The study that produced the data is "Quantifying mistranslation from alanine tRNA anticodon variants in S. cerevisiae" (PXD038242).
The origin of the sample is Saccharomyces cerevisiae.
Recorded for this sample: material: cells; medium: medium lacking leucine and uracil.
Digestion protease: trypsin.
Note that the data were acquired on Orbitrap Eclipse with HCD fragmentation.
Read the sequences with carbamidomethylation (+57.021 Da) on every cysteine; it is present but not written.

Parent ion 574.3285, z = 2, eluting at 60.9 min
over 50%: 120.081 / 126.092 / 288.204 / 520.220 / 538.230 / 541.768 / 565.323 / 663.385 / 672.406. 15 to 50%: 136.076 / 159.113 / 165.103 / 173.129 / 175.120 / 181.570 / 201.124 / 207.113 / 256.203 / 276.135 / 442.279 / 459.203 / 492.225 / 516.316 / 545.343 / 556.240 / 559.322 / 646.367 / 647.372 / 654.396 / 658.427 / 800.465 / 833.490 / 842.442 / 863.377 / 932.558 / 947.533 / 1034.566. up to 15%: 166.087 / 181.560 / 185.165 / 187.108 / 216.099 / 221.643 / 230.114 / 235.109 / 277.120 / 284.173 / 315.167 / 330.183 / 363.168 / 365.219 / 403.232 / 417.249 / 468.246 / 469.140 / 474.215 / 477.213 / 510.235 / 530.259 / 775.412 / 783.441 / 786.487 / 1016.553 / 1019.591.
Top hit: QSVK[Acetyl]FLDLR
Estimated confidence: almost certain, 99%
Mods: acetylation on K4 | Theoretical neutral mass: 1146.6397 Da | Mass error: +2.4 ppm | Bonds covered: 8 of 8 | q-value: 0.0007 | Neutral mass: 1146.642 Da | Order not fixed by the main ion series: none
Ions assigned: Imm-F (120.081), Imm-K(ac)-NH3 (126.092), y1 (175.120), b2 (216.099), y2 (288.204), b3 (315.167), y3 (403.232), y6++ (417.249), b4-NH3 (468.246), y4 (516.316), precursor-H2O++ (565.323), y5 (663.385), y6 (833.490), b7-H2O (842.442), y7 (932.558), y8 (1019.591)